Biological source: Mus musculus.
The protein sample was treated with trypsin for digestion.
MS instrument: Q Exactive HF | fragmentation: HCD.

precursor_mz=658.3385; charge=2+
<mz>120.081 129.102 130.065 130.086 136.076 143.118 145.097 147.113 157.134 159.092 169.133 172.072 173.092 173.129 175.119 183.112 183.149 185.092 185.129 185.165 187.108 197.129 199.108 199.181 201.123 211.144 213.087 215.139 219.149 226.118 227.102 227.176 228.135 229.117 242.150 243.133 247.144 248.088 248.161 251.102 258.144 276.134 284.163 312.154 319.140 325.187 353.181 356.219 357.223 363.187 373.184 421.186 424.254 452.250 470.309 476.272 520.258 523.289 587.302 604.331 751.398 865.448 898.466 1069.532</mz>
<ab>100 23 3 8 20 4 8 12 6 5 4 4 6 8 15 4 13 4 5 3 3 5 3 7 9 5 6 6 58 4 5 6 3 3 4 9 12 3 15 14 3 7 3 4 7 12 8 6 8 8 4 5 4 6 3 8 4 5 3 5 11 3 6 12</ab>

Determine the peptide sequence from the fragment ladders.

In neutral form, the 2+ precursor at m/z 658.3385 has a mass of 1314.662 Da.

Here is the y series, read from the C-terminus and starting from water plus a proton (19.018):
y1 147.113: +128.095 = K
y2 248.161: +101.048 = T
y3 363.187: +115.026 = D
y4 476.272: +113.085 = L/I
y5 604.331: +128.059 = Q
y6 751.398: +147.067 = F
y7 898.466: +147.068 = F
y9 1069.532: +171.066 = tentatively G + N, order unknown
Last y -> MH+ (whole peptide): 246.14 = tentatively F + V, order unknown

These steps get as far as (246.14 Da)(171.066 Da)FFQLDTK, leaving the gaps open. Read L as L or I.

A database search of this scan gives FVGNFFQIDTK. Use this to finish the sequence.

FV accounts for the 246.14 gap (calc. 246.137).
GN accounts for the 171.066 gap (calc. 171.064).
Whole peptide: calculated 1314.661 Da, measured 1314.662.

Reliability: 99%
Matched peaks:
- immonium F, 120.08
- y(1)-H2O, 129.10
- y(1)-NH3, 130.09
- y(1), 147.11
- GN internal, 172.07
- ID-CO internal, 201.12
- a(2), 219.15
- ID internal, 229.12
- QI internal, 242.15
- b(2), 247.14
- y(2), 248.16
- FQ internal, 276.13
- GNF internal, 319.14
- y(3), 363.19
- y(4), 476.27
- y(5)-NH3, 587.30
- y(5), 604.33
- y(6), 751.40
- y(7), 898.47
- y(9), 1069.53